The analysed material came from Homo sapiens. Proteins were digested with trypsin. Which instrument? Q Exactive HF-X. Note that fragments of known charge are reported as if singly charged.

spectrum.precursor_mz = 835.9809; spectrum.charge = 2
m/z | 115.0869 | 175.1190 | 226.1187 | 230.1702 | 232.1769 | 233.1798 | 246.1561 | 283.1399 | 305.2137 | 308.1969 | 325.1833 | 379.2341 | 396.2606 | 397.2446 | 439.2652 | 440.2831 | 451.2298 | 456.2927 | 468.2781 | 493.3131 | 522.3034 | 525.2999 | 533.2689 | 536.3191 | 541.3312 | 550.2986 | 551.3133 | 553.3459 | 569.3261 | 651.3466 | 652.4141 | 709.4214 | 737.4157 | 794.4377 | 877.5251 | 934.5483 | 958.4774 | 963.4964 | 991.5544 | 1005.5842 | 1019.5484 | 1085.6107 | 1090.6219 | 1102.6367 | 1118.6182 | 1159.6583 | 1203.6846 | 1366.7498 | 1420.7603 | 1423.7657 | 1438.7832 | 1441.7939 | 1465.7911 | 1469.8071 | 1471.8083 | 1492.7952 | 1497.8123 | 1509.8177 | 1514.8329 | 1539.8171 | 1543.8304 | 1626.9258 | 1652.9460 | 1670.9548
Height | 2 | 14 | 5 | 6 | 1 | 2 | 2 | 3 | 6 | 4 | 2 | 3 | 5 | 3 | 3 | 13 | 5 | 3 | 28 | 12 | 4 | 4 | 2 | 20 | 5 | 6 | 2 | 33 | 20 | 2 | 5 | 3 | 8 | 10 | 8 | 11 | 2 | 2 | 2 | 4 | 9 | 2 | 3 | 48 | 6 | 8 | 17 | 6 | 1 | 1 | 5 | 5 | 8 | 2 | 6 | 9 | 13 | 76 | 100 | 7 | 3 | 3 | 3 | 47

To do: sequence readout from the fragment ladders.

Taking the precursor at m/z 835.9809 with its charge of 2+, we get a neutral mass of 1669.947 Da.

y ladder, read from the C-terminal end, beginning with water plus a proton (19.018):
y1 175.1190: +156.1012 = R
y2 246.1561: +71.0371 = A
y4 456.2927: +210.1366 = maybe L/I + P; order not shown
y5 553.3459: +97.0532 = P
y6 652.4141: +99.0682 = V
y8 877.5251: +225.1110 = maybe P + Q; order not shown
y9 934.5483: +57.0232 = G
y10 1005.5842: +71.0359 = A
y11 1102.6367: +97.0525 = P
y12 1203.6846: +101.0479 = T
The last y ion falls 467.27 short of MH+, which corresponds to Y with the terminal +304.21

b ions, from the N-terminus, starting at a proton (1.007):
b1 468.2781: +467.2708 = Y with the terminal +304.21
b2 569.3261: +101.0480 = T
b4 737.4157: +168.0896 = maybe A + P; order not shown
b5 794.4377: +57.0220 = G
b7 1019.5484: +225.1107 = maybe P + Q; order not shown
b8 1118.6182: +99.0698 = V

Together the steps give [TMTpro]-YTPAG<gap 225.1107>VP<gap 210.1366>AR, with each open stretch written as its mass.

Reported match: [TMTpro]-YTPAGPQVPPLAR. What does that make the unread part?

PQ accounts for the 225.1107 gap (calc. 225.111).
PL accounts for the 210.1366 gap (calc. 210.137).
Its calculated mass is 1669.948 Da, and the precursor gives 1669.947.

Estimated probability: 99%
Annotation:
m/z 175.1190: y1+ +R
m/z 246.1561: y2+ +A
m/z 456.2927: y4+ +PL
m/z 553.3459: y5+ +P
m/z 652.4141: y6+ +V
m/z 877.5251: y8+ +PQ
m/z 439.2652: y8++
m/z 934.5483: y9+ +G
m/z 1005.5842: y10+ +A
m/z 1102.6367: y11+ +P
m/z 1203.6846: y12+ +T
m/z 468.2781: b1+ +[TMTpro]-Y
m/z 569.3261: b2+ +T
m/z 737.4157: b4+ +PA
m/z 794.4377: b5+ +G
m/z 1019.5484: b7+ +PQ
m/z 1118.6182: b8+ +V
m/z 536.3191: y5-NH3+
m/z 1085.6107: y11-NH3+
m/z 551.3133: b2-H2O+
m/z 440.2831: a1+
m/z 541.3312: a2+
m/z 709.4214: a4+
m/z 991.5544: a7+
m/z 1090.6219: a8+
m/z 1670.9548: prec+
m/z 226.1187: internal-PQ
m/z 283.1399: internal-GPQ
m/z 308.1969: internal-PPL
m/z 379.2341: internal-PPLA
m/z 451.2298: internal-PAGPQ
m/z 550.2986: internal-PAGPQV
m/z 305.2137: tag ion